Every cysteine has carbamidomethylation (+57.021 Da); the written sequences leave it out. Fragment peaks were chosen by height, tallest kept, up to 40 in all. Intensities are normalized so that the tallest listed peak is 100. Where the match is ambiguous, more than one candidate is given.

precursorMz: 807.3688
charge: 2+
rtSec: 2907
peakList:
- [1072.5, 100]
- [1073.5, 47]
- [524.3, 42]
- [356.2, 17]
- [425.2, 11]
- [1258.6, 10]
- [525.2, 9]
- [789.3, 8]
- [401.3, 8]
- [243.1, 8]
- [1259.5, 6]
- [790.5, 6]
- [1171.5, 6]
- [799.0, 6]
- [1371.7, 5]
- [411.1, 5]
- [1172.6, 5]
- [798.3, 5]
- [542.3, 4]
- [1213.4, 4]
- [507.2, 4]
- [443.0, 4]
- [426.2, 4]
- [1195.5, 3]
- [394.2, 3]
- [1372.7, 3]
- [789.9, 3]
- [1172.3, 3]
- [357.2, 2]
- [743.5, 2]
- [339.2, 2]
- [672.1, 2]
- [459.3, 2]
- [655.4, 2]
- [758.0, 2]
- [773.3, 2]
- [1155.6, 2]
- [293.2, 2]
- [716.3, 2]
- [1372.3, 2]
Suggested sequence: NQLSVPSDDEQPER
Confidence: very likely
Mods: none | Elemental formula: C65H104N20O28 | Error: -6.1 ppm | Matched intensity: 78% | Neutral mass: 1612.723 Da | Residues whose order the peaks leave open: N1-Q2, P6-D8, D9-Q11, P12-R14
Peak identities: 243.1 -> b2, 339.2 -> b3-NH3, 356.2 -> b3, 357.2 -> b3 13C, 401.3 -> y3, 425.2 -> b4-H2O, 524.3 -> b5-H2O, 542.3 -> b5, 773.3 -> y6, 798.3 -> p-H2O++, 1072.5 -> y9, 1073.5 -> y9 13C, 1171.5 -> y10, 1195.5 -> b11-H2O, 1258.6 -> y11, 1259.5 -> y11 13C, 1371.7 -> y12

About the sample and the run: Sample organism: Prymnesium parvum. Conditions of this sample: strain: 12B1; material: lyophilized cell pellet; extract: tryptic peptides (urea/SDS lysate). Proteolytic enzyme: trypsin. The instrument in this experiment was Orbitrap Fusion; ions were fragmented by CID. Fragment m/z values are accurate only to about 0.5.